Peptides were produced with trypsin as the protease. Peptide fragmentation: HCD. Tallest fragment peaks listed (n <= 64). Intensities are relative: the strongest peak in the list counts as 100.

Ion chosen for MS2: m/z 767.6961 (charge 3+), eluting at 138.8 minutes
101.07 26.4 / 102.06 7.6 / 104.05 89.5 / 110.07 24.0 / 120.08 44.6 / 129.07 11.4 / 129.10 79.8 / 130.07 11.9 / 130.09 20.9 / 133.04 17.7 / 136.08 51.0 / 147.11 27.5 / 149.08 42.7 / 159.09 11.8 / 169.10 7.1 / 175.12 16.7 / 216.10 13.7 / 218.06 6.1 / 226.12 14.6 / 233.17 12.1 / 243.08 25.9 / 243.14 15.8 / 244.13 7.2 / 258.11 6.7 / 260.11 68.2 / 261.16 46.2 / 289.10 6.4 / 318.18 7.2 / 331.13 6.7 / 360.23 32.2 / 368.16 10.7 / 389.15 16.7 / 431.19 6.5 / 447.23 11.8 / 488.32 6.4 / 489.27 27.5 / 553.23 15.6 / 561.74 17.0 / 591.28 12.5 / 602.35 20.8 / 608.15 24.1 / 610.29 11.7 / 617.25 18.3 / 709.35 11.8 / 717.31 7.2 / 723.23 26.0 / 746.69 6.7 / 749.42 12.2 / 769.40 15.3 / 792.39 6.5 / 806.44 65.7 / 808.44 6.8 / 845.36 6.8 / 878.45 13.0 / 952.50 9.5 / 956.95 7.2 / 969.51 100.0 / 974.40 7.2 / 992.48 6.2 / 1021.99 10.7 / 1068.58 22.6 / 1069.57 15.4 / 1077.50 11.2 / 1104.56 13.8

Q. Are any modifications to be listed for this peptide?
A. Yes, namely carbamidomethylation on C9.

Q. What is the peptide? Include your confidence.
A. MQEQKNEGC[+57.0215]QVYGFLEVNK
Confidence: 0.99
Close rivals: nothing close

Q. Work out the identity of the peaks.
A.
- imm. Q, 101.07
- imm. E, 102.06
- imm. M, 104.05
- imm. F, 120.08
- y1-H2O, 129.10
- y1-NH3, 130.09
- imm. C(cam), 133.04
- imm. Y, 136.08
- y1, 147.11
- GC[+57.0215] internal, 218.06
- b2-NH3, 243.08
- LE internal, 243.14
- y2-NH3, 244.13
- QE internal, 258.11
- b2, 260.11
- y2, 261.16
- C[+57.0215]Q internal, 289.10
- GFL internal, 318.18
- y3, 360.23
- YGF internal, 368.16
- b3, 389.15
- GFLE internal, 447.23
- y4, 489.27
- b9 2+, 553.23
- y5, 602.35
- b10 2+, 617.25
- y6, 749.42
- y7, 806.44
- y8, 969.51
- y9, 1068.58

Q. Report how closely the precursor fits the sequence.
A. Theoretical m/z = 767.6928, thus error = +4.3 ppm.

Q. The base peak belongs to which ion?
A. The ion y8 accounts for m/z 969.51: the last 8 residues (YGFLEVNK), charge 1+.

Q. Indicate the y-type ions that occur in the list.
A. y1, y2, y3, y4, y5, y6, y7, y8 and y9.